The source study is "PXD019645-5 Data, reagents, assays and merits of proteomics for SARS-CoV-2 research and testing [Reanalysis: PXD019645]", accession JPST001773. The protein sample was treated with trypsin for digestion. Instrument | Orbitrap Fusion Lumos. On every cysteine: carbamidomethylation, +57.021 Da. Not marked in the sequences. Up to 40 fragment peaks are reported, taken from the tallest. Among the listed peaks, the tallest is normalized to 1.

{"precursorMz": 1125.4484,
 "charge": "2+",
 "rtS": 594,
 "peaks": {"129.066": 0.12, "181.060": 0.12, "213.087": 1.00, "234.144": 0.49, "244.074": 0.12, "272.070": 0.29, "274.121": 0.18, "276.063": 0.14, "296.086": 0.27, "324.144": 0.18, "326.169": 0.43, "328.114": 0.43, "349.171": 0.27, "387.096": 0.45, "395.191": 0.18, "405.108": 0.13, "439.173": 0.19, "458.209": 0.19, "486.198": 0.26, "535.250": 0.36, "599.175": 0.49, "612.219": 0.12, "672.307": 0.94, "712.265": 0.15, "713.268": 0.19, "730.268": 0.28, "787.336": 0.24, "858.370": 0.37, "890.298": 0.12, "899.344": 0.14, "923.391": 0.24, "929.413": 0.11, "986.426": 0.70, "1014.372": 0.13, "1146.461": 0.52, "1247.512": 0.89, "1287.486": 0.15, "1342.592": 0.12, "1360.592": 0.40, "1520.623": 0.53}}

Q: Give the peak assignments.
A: internal-GA at 129.066; internal-DP at 213.087; y2 at 234.144; b2-H2O at 272.070; internal-LC at 274.121; internal-CD at 276.063; internal-HW at 324.144; internal-PDL at 326.169; internal-DPD at 328.114; y3 at 349.171; b3-H2O at 387.096; b3 at 405.108; internal-DHW at 439.173; internal-PDLC at 486.198; y4 at 535.250; b5-H2O at 599.175; y5 at 672.307; b6-H2O at 712.265; b6 at 730.268; y6 at 787.336; y7 at 858.370; b7 at 890.298; y16(2+) at 923.391; y8 at 929.413; y9 at 986.426; y10 at 1146.461; y11 at 1247.512; y12-H2O at 1342.592; y12 at 1360.592; y13 at 1520.623

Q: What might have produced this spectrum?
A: ECDPDLCLTCGAADHWDSK, 0.99

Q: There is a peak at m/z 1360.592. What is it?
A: It is y12 at m/z 1360.592: the last 12 residues (LTCGAADHWDSK), charge 1+.

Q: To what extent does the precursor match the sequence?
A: Theoretical m/z = 1125.4485, thus error = 0.0 ppm.